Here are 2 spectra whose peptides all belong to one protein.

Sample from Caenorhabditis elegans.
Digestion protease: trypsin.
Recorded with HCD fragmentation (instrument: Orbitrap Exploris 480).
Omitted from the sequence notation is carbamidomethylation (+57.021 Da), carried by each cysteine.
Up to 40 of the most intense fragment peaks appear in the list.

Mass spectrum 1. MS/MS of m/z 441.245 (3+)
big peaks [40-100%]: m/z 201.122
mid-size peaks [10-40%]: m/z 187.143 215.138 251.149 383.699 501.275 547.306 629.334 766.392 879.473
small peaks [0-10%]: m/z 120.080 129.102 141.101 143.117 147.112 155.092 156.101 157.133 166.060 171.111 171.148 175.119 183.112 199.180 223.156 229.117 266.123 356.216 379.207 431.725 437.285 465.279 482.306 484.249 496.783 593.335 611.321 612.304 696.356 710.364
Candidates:
* DITILHQPQTR (0.99)
Assignments: 201.122: a2 | 501.275: y4 | 187.143: internal IT-CO | 629.334: y5 | 547.306: y9^2 | 383.699: y6^2 | 766.392: y6 | 215.138: internal IT | 879.473: y7 | 251.149: internal LH | 229.117: b2 | 175.119: y1 | 379.207: internal LHQ | 496.783: y8^2 | 266.123: internal HQ | 612.304: y5-NH3 | 465.279: internal TILH | 223.156: internal LH-CO | 611.321: y5-H2O | 431.725: y7-NH3^2 | 484.249: y4-NH3

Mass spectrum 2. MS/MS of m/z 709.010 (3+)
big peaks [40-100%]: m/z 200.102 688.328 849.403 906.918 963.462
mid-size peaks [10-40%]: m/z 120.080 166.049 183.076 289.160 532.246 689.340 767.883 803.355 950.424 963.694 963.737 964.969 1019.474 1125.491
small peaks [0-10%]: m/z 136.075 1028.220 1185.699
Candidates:
* AQIDYRPLSMFDGVNENR (0.99)
Assignments: 200.102: b2 | 963.462: y16^2 | 849.403: y14^2 | 906.918: y15^2 | 688.328: y6 | 183.076: b2-NH3 | 803.355: y7 | 120.080: Imm-F | 950.424: y8 | 532.246: y4 | 289.160: y2 | 767.883: y13^2 | 136.075: Imm-Y

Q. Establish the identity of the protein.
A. Kinesin-like protein (KLP-7, Q8MYB5).

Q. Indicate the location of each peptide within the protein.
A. AQIDYRPLSMFDGVNENR (303-320), DITILHQPQTR (349-359).

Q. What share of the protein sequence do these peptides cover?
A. 29 of 747 residues, which is 4%.